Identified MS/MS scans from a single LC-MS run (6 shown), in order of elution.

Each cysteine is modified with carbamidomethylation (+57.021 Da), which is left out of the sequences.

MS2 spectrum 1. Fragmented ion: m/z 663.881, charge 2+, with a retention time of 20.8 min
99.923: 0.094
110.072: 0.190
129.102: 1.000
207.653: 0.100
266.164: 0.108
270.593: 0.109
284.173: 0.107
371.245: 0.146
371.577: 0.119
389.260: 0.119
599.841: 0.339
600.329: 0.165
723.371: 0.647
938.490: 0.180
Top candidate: KFISKPNEVHK
Assignment confidence: 0.90
Other candidates: n/a
PTMs: none | Molecular formula: C61H99N17O16 | Calculated monoisotopic mass: 1325.7456 Da | Matched intensity: 83% | Bond coverage: 4 of 10 | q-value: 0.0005 | From protein: Immunoglobulin heavy constant mu (Ighm, P01872) | Position in protein: 317-327 | Taxon: Mus musculus | Precursor neutral mass: 1325.747 Da
Labelled peaks: imm(H) = 110.072, y1-H2O = 129.102, y2-H2O = 266.164, y2 = 284.173, b3-H2O = 371.245, b3 = 389.260, y10++ = 599.841, y6 = 723.371, y8 = 938.490

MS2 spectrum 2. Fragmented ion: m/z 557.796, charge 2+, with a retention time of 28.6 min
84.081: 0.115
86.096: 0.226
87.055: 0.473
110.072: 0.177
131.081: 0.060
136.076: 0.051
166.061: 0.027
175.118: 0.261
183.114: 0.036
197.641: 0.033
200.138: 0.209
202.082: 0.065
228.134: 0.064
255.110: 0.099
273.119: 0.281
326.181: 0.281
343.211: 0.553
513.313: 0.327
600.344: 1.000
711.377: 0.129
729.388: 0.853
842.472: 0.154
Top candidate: ASNLESGIPAR
Assignment confidence: 0.99
Other candidates: n/a
PTMs: none | Molecular formula: C46H79N15O17 | Calculated monoisotopic mass: 1113.5778 Da | Matched intensity: 92% | Bond coverage: 6 of 10 | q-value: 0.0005 | Precursor neutral mass: 1113.577 Da
Labelled peaks: imm(L/I) = 86.096, imm(N) = 87.055, a2 = 131.081, y1 = 175.118, internal NL-CO = 200.138, internal SN = 202.082, internal NL = 228.134, b3-H2O = 255.110, b3 = 273.119, y3-NH3 = 326.181, y3 = 343.211, y5 = 513.313, y6 = 600.344, y7-H2O = 711.377, y7 = 729.388, y8 = 842.472

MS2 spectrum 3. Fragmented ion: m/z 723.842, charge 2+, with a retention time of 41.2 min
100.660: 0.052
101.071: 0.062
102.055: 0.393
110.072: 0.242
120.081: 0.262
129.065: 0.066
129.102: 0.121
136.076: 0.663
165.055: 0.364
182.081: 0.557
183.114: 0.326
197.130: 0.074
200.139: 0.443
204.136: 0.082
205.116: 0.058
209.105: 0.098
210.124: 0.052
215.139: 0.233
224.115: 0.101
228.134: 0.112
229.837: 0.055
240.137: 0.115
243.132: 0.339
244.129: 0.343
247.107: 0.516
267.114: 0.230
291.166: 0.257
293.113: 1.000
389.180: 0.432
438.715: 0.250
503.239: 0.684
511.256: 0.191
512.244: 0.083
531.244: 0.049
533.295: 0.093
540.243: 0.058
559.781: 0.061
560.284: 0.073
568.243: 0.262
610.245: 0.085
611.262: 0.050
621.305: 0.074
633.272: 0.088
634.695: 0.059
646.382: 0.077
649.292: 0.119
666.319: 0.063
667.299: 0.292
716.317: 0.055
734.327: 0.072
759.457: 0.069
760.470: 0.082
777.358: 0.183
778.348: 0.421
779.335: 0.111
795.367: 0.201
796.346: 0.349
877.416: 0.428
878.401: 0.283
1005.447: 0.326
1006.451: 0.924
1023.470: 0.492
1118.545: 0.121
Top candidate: QVSVDHEVEIEY
Assignment confidence: 0.90
Other candidates: n/a
PTMs: none | Molecular formula: C63H95N15O24 | Calculated monoisotopic mass: 1445.6674 Da | Matched intensity: 63% | Bond coverage: 5 of 11 | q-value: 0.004 | From protein: Fibrinogen gamma chain (Fgg, Q3UER8) | Position in protein: 432-443 | Taxon: Mus musculus | Precursor neutral mass: 1445.669 Da
Labelled peaks: a1 = 101.071, imm(E) = 102.055, imm(H) = 110.072, imm(Y) = 136.076, y1 = 182.081, a2 = 200.139, b2-H2O = 210.124, internal EI-CO = 215.139, b2 = 228.134, internal EI = 243.132, y2-H2O = 293.113, b7-H2O++ = 389.180, b8-H2O++ = 438.715, b9-H2O++ = 503.239, b5-H2O = 511.256, b9++ = 512.244, b10-H2O++ = 559.781, b10-H2O++ 13C = 560.284, b6-NH3 = 649.292, b6 = 666.319, b7-H2O = 777.358, b7-NH3 = 778.348, b7 = 795.367, b8-NH3 = 877.416, b9-H2O = 1005.447, b9-NH3 = 1006.451, b9 = 1023.470, b10-H2O = 1118.545

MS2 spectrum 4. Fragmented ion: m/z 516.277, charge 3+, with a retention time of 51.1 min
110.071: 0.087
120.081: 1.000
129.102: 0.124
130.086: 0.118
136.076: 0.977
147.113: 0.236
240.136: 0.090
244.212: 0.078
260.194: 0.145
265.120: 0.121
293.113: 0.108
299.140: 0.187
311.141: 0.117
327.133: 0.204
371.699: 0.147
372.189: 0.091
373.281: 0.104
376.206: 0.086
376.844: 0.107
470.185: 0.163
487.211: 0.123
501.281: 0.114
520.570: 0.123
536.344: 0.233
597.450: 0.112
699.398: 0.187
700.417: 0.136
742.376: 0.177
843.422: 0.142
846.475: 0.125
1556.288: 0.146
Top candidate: NEKDLTFYYLIK
Assignment confidence: 0.99
Other candidates: n/a
PTMs: none | Molecular formula: C74H111N15O21 | Calculated monoisotopic mass: 1545.8079 Da | Matched intensity: 70% | Bond coverage: 8 of 11 | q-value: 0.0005 | From protein: Pregnancy zone protein (Pzp, Q61838) | Position in protein: 488-499 | Taxon: Mus musculus | Precursor neutral mass: 1545.809 Da
Labelled peaks: imm(F) = 120.081, y1-H2O = 129.102, y1-NH3 = 130.086, imm(Y) = 136.076, y1 = 147.113, y2 = 260.194, internal YY-CO = 299.140, internal FY = 311.141, internal YY = 327.133, b3 = 372.189, y3 = 373.281, b4-NH3 = 470.185, b4 = 487.211, y4 = 536.344, y5 = 699.398, y6 = 846.475

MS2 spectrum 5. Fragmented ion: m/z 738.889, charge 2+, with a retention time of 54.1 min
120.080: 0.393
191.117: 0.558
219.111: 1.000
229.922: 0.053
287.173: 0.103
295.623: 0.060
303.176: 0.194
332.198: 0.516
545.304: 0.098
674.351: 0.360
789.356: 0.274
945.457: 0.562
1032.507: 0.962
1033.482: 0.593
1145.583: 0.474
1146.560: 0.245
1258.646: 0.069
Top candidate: AFLLSGVDELEQR
Assignment confidence: 0.99
Other candidates: n/a
PTMs: none | Molecular formula: C65H105N17O22 | Calculated monoisotopic mass: 1475.7620 Da | Matched intensity: 80% | Bond coverage: 7 of 12 | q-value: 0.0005 | From protein: von Willebrand factor (Vwf, Q8CIZ8) | Position in protein: 1437-1449 | Taxon: Mus musculus | Precursor neutral mass: 1475.763 Da
Labelled peaks: imm(F) = 120.080, a2 = 191.117, b2 = 219.111, y2 = 303.176, b3 = 332.198, y4 = 545.304, y5 = 674.351, y8 = 945.457, y9 = 1032.507, y10 = 1145.583, y11 = 1258.646

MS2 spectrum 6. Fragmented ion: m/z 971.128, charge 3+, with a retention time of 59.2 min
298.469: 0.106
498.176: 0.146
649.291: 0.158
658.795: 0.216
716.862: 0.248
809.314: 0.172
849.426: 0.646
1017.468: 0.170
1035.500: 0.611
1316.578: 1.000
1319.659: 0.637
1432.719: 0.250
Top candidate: (-17.03)-QRPGQGLEWIGNIYPSDSYTNYNQK
Assignment confidence: 0.90
Other candidates: n/a
PTMs: cyclisation to pyroglutamate on the N-terminus | Molecular formula: C130H187N35O42 | Calculated monoisotopic mass: 2910.3573 Da | Matched intensity: 90% | Bond coverage: 6 of 24 | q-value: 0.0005 | From protein: IgA heavy chain VDJ region (X5J5H6) | Position in protein: 25-49 | Taxon: Mus musculus | Precursor neutral mass: 2910.362 Da
Labelled peaks: y5-NH3 = 649.291, y11++ = 658.795, b13++ = 716.862, b8 = 849.426, y8 = 1017.468, b9 = 1035.500, y11 = 1316.578, b12 = 1319.659, b13 = 1432.719

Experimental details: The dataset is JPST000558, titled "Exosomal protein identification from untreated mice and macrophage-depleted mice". Sample organism: Mus musculus. The study asks which proteins on plasma-derived exosomes may relate to exosome clearance, which is delayed in mice lacking macrophages. Exosomes from the plasma of macrophage-depleted mice and of untreated control mice were compared by proteomics, with three samples per group. Exosomes isolated from mouse plasma; proteomic LC-MS/MS on a Q Exactive. Conditions of this sample: material: plasma-derived exosomes; treatment: macrophage depletion. The proteins were cleaved with trypsin. These spectra were measured on Q Exactive.